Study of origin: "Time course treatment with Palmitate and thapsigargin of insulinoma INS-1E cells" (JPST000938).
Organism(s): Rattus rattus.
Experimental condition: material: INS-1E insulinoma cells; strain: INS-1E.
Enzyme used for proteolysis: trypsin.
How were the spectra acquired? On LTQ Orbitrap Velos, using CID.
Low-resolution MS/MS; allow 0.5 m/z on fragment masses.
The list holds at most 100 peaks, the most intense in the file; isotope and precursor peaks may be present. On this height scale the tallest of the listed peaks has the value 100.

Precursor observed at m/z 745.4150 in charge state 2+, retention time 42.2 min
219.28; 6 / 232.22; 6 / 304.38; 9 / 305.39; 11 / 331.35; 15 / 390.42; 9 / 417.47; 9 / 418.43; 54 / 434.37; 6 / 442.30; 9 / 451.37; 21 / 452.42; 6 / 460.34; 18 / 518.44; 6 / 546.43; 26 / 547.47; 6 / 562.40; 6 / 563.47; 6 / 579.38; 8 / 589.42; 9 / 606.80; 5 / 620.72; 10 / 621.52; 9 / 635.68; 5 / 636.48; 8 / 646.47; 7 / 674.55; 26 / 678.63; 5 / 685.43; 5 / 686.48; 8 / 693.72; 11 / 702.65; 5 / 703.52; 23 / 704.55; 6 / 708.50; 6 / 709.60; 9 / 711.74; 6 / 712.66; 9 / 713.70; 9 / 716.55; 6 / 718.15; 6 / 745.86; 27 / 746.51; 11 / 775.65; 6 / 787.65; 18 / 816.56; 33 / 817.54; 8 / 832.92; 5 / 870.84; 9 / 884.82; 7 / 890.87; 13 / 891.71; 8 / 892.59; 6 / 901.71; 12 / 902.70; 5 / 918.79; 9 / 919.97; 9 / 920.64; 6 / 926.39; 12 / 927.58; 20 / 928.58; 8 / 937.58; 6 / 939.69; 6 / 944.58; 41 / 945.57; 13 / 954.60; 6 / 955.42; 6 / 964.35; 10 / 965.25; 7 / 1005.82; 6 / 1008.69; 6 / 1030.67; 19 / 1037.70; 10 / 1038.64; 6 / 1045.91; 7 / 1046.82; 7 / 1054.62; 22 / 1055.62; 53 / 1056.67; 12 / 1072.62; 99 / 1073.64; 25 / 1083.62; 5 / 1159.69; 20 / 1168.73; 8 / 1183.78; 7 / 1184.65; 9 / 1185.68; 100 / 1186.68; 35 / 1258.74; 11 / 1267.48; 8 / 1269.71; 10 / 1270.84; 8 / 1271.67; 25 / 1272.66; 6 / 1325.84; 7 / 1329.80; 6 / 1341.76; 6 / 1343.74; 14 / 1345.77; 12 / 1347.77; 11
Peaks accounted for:
| m/z | ion |
|---|---|
| 232.22 | y2 |
| 331.35 | y3 |
| 460.34 | y4 |
| 589.42 | y5 |
| 703.52 | y6 |
| 816.56 | y7 |
| 944.58 | y8 |
| 1072.62 | y9 |
| 418.43 | b1 |
| 546.43 | b2 |
| 674.55 | b3 |
| 787.65 | b4 |
| 901.71 | b5 |
| 1030.67 | b6 |
| 1159.69 | b7 |
| 1258.74 | b8 |
| 442.30 | y4-H2O |
| 685.43 | y6-H2O |
| 927.58 | y8-NH3 |
| 1054.62 | y9-H2O |
| 1055.62 | y9-NH3 |
| 390.42 | a1 |
| 518.44 | a2 |
| 646.47 | a3 |
| 547.47 | b2 isotope |
| 704.55 | y6 isotope |
| 817.54 | y7 isotope |
| 902.70 | b5 isotope |
| 928.58 | y8-NH3 isotope |
| 945.57 | y8 isotope |
| 1056.67 | y9-NH3 isotope |
| 1073.64 | y9 isotope |
Match: (+304.21)-IQQLNEEVGR
Est. probability: 99%
Molecular formula: C56[13C]7H108N19[15N]O21
Mass error: -3.3 ppm
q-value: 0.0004
Stretches of unproven order: G9-R10